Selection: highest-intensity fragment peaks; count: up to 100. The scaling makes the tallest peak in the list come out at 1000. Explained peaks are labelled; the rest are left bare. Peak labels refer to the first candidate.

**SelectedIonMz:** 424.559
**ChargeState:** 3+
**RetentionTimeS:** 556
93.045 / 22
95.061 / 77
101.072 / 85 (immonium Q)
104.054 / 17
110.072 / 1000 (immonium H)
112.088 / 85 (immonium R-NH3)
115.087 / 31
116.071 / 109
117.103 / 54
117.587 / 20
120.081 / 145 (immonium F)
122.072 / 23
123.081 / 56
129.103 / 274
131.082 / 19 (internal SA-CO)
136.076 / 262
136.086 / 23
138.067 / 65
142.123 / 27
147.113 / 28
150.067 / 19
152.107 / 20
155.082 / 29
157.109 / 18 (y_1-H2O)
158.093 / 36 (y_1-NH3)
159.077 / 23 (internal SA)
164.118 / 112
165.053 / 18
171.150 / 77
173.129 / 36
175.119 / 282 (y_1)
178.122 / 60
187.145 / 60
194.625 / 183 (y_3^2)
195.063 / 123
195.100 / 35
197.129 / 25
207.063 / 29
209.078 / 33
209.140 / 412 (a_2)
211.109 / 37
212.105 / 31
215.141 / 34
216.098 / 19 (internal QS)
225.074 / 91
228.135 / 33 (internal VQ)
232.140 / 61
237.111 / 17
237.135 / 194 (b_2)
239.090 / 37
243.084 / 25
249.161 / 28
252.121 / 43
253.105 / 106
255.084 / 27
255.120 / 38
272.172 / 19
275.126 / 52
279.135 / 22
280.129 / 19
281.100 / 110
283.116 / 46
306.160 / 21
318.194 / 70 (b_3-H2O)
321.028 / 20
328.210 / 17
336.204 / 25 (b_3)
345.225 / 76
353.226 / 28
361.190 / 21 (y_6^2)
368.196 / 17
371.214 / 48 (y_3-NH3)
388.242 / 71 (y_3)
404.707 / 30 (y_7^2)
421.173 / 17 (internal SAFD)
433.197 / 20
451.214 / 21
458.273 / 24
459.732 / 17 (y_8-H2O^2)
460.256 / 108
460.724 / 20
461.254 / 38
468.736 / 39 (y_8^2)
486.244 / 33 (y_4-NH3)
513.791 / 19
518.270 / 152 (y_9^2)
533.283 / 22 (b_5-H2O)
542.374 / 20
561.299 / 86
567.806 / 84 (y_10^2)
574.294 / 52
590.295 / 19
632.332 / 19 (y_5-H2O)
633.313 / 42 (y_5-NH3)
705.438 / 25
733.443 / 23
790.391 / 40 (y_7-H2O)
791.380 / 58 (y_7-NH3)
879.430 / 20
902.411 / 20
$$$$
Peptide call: HVVQSAFDGRR (secure)
Mods: none; Chemical formula: C54H86N20O16; Monoisotopic mass: 1270.6531 Da; Matched intensity: 50%; Bonds covered: 7 of 10; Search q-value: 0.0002; Order not shown by the fragments: A6-D8, G9-R10

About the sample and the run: This sample is of Nitrospira moscoviensis origin. For digestion, trypsin was used. MS/MS acquired on Q Exactive.